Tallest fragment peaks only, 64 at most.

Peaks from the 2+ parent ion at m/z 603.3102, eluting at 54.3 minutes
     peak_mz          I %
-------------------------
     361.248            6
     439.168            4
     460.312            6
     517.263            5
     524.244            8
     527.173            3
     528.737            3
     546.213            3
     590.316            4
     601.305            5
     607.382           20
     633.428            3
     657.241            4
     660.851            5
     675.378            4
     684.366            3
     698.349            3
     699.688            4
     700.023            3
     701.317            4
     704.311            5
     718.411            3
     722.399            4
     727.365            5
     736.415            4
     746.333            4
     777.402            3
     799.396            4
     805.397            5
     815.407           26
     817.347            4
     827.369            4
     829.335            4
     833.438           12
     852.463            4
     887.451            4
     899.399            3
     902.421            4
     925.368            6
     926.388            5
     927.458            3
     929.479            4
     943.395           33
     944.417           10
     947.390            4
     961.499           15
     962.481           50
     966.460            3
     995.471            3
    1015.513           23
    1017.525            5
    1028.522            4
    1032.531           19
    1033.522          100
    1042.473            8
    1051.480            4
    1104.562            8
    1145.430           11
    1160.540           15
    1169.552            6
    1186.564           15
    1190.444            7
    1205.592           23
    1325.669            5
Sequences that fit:
1. TAAEN[Ammonia-loss]EFVTLK	75%
Neutral mass: 1204.606 Da
Ions assigned: 361.248 = y3; 460.312 = y4; 607.382 = y5; 736.415 = y6; 833.438 = y7; 962.481 = y8; 1033.522 = y9; 517.263 = y9^2; 1104.562 = y10; 718.411 = y6-H2O; 1015.513 = y9-H2O; 827.369 = b8-H2O; 1042.473 = b10-NH3

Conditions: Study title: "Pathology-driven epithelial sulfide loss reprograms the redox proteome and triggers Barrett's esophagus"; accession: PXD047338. The sample derives from Homo sapiens. Recorded for this sample: material: esophageal biopsy. Proteolytic enzyme: trypsin. The instrument used was timsTOF Pro 2.